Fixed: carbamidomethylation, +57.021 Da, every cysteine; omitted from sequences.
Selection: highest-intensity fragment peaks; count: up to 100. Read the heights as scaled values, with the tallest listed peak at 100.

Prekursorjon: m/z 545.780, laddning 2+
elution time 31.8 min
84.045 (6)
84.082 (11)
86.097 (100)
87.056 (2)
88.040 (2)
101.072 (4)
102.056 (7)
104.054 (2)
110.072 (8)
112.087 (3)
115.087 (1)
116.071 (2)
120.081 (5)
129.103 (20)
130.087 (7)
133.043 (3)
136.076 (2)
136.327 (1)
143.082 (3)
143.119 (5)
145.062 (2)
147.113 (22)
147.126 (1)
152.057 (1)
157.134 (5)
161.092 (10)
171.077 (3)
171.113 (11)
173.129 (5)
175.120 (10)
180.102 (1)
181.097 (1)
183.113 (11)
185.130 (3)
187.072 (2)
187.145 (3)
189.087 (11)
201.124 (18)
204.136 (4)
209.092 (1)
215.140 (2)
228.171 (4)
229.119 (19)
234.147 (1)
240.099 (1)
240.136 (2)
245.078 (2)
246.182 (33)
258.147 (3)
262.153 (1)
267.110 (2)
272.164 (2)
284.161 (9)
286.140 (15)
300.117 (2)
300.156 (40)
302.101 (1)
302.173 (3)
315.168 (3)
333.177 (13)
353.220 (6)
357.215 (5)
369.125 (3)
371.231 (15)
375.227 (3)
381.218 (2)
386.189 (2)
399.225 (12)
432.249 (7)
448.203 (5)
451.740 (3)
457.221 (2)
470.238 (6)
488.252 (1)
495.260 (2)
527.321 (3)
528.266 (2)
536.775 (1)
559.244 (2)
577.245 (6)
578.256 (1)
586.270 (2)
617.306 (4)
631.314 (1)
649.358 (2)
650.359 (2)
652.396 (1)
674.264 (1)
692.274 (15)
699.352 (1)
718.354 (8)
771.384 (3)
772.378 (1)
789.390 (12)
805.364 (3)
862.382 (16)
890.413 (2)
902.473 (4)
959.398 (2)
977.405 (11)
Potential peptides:
  TSLATFHEGK: confident, 99%
Modified residues: none
Molecular formula: C48H75N13O16
Calculated monoisotopic mass: 1089.5455 Da
Explained intensity: 51%
Taxon: Homo sapiens
Measured neutral mass: 1089.545 Da
Residues the ladder does not order: none
Identified fragments: 86.097 imm. L/I, 147.113 y1, 129.103 y1-H2O, 201.124 SL internal, 333.177 y3, 789.390 y7, 84.082 imm. K-NH3, 183.113 SL-H2O internal, 189.087 b2, 161.092 a2, 284.161 b3-H2O, 718.354 y6, 110.072 imm. H, 130.087 y1-NH3, 102.056 imm. E, 84.045 imm. E-H2O, 470.238 y4, 157.134 LA-CO internal, 120.081 imm. F, 173.129 SL-CO internal, 902.473 y8, 617.306 y5, 204.136 y2, 451.740 y8++, 171.077 b2-H2O, 302.173 b3, 185.130 LA internal, 771.384 y7-H2O, 315.168 y3-H2O, 187.072 EG internal, 495.260 y9++, 457.221 ATFH internal, 267.110 HE internal, 536.775 p-H2O++
Likely co-fragmented peptide: LDGLDEDGEK (2+, m/z 545.75): 229.119 b2, 286.140 b3, 399.225 b4, 448.203 y4, 577.245 y5, 692.274 y6, 805.364 y7, 862.382 y8, 977.405 y9

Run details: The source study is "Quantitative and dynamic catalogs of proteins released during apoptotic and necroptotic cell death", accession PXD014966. The material is from Homo sapiens. Urea denaturation and sonication, DTT reduction, iodoacetamide alkylation, LysC/trypsin overnight digestion, C18 StageTip cleanup; label-free LC-MS/MS on Orbitrap instruments. Sample conditions: time: 7 h; method: label-free. Proteolysis was carried out with trypsin. The experiment used HCD for fragmentation.